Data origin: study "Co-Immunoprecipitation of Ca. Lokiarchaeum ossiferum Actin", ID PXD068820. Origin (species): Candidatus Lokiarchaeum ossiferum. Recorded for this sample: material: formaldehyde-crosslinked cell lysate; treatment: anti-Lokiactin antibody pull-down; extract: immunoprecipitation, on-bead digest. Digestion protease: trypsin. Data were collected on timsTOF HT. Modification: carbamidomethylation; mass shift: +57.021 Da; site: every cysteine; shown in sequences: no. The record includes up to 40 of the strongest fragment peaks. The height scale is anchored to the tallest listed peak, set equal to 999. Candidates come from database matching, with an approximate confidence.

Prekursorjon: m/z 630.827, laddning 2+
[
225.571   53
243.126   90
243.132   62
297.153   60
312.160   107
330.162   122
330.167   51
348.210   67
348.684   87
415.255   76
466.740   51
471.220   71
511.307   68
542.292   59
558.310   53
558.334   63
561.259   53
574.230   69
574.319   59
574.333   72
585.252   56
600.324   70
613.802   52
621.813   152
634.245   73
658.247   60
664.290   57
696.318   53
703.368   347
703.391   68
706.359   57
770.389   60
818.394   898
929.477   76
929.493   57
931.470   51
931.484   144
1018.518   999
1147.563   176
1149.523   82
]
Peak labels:
574.333	y5
703.368	y6
818.394	y7
931.484	y8
1018.518	y9
1147.563	y10
243.132	b2
330.167	b3
312.160	b3-H2O
621.813	p-H2O++
Best match: IESIDENITAR, 0.99
PTMs: none
Cleavages seen: 6 of 10
Taxon: Candidatus Lokiarchaeum
Precursor neutral mass: 1259.639 Da